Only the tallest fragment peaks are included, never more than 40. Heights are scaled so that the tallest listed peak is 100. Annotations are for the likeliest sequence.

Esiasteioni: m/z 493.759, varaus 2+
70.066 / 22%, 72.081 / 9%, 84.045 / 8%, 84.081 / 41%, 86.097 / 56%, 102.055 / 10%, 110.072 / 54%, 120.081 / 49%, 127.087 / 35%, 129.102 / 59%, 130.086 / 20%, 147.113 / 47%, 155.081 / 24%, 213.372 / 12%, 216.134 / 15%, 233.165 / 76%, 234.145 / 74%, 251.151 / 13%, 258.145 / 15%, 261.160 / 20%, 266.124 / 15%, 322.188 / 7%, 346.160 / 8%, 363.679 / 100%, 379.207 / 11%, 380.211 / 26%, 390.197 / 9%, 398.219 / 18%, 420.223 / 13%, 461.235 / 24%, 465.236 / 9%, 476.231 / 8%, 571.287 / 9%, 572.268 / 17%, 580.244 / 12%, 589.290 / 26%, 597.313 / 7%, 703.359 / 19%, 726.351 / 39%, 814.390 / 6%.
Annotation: 147.113: y1 | 390.197: y3 | 461.235: y4 | 589.290: y5 | 726.351: y6 | 363.679: y6(2+) | 420.223: y7(2+) | 261.160: b2 | 398.219: b3 | 597.313: b5 | 129.102: y1-H2O | 130.086: y1-NH3 | 258.145: y2-H2O | 571.287: y5-H2O | 572.268: y5-NH3 | 380.211: b3-H2O | 233.165: a2 | 251.151: IH internal | 266.124: HQ internal | 379.207: IHQ internal | 84.045: E-H2O immonium | 84.081: K-NH3 immonium | 86.097: L/I immonium | 102.055: E immonium | 110.072: H immonium | 120.081: F immonium
Proposed sequence: FIHQANEK (almost certain)
Formula: C44H67N13O13; Calculated mass: 985.4981 Da; Explained intensity: 75%; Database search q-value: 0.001; Observed mass: 985.503 Da; Termini: one end was not made by the enzyme

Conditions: Sample organism: Maribacter sp. MAR_2009_72. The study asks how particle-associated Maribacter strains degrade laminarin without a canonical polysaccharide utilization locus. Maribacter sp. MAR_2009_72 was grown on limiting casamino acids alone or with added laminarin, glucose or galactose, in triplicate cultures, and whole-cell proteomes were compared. Sample conditions: strain: MAR_2009_72 (DSM 29384); material: cells; medium: HaHa_100V with 0.3 g/L casamino acids; treatment: galactose; dose: 2 g/L; time: harvest at OD600 0.25. Protein digestion was performed with trypsin. Fragment spectra were generated by HCD and measured on Q Exactive HF.